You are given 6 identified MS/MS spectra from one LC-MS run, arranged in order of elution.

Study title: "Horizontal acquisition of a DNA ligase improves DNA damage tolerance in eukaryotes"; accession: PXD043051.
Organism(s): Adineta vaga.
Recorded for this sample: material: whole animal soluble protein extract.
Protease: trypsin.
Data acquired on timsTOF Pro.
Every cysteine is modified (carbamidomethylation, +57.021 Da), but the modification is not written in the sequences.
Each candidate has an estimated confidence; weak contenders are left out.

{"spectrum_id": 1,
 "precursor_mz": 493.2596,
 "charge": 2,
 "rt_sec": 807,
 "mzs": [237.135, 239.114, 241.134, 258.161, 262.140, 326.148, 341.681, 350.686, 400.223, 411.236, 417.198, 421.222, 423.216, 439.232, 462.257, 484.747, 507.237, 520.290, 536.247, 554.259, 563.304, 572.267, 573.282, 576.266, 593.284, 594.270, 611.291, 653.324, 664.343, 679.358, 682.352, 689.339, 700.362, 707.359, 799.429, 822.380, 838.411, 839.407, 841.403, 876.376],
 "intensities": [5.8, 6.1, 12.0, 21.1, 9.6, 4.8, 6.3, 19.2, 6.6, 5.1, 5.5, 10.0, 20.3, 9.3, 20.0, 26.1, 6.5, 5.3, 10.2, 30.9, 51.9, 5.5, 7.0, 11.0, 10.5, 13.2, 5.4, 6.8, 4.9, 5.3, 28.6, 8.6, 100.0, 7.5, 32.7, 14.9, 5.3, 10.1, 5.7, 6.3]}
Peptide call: WVHTSIDK
Posterior probability: 99%
PTMs: none
Precursor mass error: +1.8 ppm
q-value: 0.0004
Stretches of unproven order: none
Peak assignments: y2 262.140 | y4 462.257 | y5 563.304 | y6 700.362 | y6²⁺ 350.686 | y7 799.429 | y7²⁺ 400.223 | b3 423.216 | b5 611.291 | b7 839.407 | y6-H2O 682.352 | y6-H2O²⁺ 341.681 | b5-H2O 593.284 | a2 258.161 | precursor-NH3²⁺ 484.747 | int VH 237.135 | int HT 239.114 | int HTS 326.148 | int TSID 417.198 | int HTSI 439.232

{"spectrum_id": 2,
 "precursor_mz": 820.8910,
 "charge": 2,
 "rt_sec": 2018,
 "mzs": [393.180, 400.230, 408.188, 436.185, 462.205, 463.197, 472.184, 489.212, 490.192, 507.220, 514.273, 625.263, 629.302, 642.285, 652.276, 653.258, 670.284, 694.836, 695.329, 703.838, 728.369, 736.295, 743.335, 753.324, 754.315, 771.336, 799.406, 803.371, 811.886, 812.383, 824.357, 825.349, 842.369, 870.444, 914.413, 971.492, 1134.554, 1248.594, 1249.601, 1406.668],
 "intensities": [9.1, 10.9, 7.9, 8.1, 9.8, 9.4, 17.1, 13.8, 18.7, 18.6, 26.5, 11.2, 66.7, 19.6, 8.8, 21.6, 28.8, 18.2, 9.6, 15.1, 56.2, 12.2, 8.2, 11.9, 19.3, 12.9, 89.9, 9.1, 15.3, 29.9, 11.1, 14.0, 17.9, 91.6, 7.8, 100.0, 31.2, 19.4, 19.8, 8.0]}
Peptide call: AYGSNYTAALDNGPAR
Posterior probability: 90%
PTMs: none
Precursor mass error: +5.1 ppm
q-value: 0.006
Stretches of unproven order: A1-Y2, G3-L10, G13-R16
Peak assignments: y4 400.230 | y5 514.273 | y6 629.302 | y14 1406.668 | y14²⁺ 703.838 | y14-H2O²⁺ 694.836 | y14-NH3²⁺ 695.329 | precursor-H2O²⁺ 811.886 | precursor-NH3²⁺ 812.383

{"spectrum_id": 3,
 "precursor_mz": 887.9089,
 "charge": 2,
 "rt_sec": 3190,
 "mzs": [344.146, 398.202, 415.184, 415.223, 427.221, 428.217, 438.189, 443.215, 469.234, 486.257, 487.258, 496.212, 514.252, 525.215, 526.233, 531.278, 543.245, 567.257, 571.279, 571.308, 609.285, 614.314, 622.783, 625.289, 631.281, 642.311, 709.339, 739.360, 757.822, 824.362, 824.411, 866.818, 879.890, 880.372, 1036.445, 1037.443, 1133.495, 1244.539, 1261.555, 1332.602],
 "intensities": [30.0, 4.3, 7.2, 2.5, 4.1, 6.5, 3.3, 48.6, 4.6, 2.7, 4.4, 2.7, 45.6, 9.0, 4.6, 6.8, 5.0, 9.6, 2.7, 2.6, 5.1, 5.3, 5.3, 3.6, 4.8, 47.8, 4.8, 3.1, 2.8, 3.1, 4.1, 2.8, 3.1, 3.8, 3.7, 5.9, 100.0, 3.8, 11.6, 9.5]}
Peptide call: DVEVAQPPDDAISCMK
Posterior probability: 99%
PTMs: only the fixed ones
Precursor mass error: +6.7 ppm
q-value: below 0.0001
Stretches of unproven order: D1-E3, P8-D9, A11-I12, C14-K16
Peak assignments: y3 438.189 | y4 525.215 | y6 709.339 | y7 824.362 | y9 1036.445 | y10 1133.495 | y10²⁺ 567.257 | y11 1261.555 | y11²⁺ 631.281 | y12 1332.602 | b3 344.146 | b4 443.215 | b5 514.252 | b6 642.311 | b7 739.360 | y11-NH3 1244.539 | b6-NH3 625.289 | a4 415.223 | a5 486.257 | a6 614.314 | int DDAI 415.184 | int EVAQ 428.217 | int PPDDAI 609.285

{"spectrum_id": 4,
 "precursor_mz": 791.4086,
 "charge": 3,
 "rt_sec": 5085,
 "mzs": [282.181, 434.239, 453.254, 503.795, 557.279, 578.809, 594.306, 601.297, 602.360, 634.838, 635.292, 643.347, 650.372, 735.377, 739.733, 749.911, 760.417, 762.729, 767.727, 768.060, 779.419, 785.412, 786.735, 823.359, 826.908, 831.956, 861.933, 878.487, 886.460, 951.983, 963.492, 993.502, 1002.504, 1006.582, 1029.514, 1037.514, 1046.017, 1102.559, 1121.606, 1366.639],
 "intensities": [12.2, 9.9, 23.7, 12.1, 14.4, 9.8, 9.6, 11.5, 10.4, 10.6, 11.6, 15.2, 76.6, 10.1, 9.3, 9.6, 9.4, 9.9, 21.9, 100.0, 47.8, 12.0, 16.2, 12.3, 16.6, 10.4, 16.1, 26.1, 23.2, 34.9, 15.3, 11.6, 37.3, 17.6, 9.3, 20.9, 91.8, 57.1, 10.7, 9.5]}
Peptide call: APVTTMFENIFDKVEPHLQR
Posterior probability: 99%
PTMs: none
Precursor mass error: +1.9 ppm
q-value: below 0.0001
Stretches of unproven order: V3-T4, F7-I10, P16-R20
Peak assignments: y5 650.372 | y6 779.419 | y7 878.487 | y8 1006.582 | y8²⁺ 503.795 | y9 1121.606 | y10²⁺ 634.838 | y14²⁺ 886.460 | y15²⁺ 951.983 | y16²⁺ 1002.504 | y18²⁺ 1102.559 | y18³⁺ 735.377 | y19³⁺ 767.727 | b6 601.297 | b12 1366.639 | b15²⁺ 861.933 | y16-H2O²⁺ 993.502 | precursor-H2O³⁺ 785.412

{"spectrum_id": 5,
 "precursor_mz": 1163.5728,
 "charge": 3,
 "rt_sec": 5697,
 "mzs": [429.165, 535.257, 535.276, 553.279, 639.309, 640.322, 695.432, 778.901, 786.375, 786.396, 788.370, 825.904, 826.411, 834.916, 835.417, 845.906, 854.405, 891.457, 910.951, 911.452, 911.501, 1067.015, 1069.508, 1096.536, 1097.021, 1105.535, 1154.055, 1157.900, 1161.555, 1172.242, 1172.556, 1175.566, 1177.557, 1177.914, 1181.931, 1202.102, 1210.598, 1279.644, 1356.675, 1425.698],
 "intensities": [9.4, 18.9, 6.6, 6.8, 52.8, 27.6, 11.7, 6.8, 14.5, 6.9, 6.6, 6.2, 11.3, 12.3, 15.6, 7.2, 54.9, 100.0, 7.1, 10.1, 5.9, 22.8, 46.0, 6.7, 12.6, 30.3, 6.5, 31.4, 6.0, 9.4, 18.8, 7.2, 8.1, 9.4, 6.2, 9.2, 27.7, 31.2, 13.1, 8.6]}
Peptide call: LALLHFTDTQDTPTNLPDSEPLPWFSVDYR
Posterior probability: 90%
PTMs: none
Precursor mass error: +0.9 ppm
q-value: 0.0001
Stretches of unproven order: L1-F6, T7-D8, T9-T12, P13-N15, P17-E20, P23-W24, S26-R30
Peak assignments: y5 639.309 | y6 786.375 | y8 1069.508 | y8²⁺ 535.257 | y10 1279.644 | y10²⁺ 640.322 | y14²⁺ 854.405 | y15²⁺ 910.951 | y18²⁺ 1067.015 | b6 695.432 | b8 911.501 | b12 1356.675 | b15²⁺ 834.916 | b16²⁺ 891.457 | b20²⁺ 1105.535 | b21²⁺ 1154.055 | b22²⁺ 1210.598 | b25²⁺ 1425.698 | b15-H2O²⁺ 825.904 | b15-NH3²⁺ 826.411 | b20-H2O²⁺ 1096.536 | b20-NH3²⁺ 1097.021 | b22-NH3²⁺ 1202.102 | precursor-NH3³⁺ 1157.900 | b15²⁺+i 835.417 | y15²⁺+i 911.452

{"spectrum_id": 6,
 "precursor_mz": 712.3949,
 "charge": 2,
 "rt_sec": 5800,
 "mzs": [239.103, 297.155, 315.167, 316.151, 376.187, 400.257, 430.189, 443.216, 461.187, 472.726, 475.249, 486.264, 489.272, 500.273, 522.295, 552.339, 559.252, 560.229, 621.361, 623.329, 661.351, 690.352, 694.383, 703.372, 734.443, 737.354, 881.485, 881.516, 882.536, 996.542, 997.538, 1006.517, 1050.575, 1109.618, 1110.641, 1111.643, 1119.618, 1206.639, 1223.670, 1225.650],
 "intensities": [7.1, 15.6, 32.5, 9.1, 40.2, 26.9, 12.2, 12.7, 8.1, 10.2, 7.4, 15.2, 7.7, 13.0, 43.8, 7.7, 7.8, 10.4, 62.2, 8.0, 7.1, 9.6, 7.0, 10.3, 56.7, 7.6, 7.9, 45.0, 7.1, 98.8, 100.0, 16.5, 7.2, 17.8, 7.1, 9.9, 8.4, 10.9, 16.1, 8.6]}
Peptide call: LSNIDFIVDLFK
Posterior probability: 99%
PTMs: none
Precursor mass error: -0.4 ppm
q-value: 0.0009
Stretches of unproven order: L1-S2, D9-K12
Peak assignments: y4 522.295 | y5 621.361 | y6 734.443 | y7 881.516 | y8 996.542 | y9 1109.618 | y10 1223.670 | b3 315.167 | b6 690.352 | y10-NH3 1206.639 | b3-H2O 297.155 | int IDF 376.187 | int IDFI 489.272 | y8+i 997.538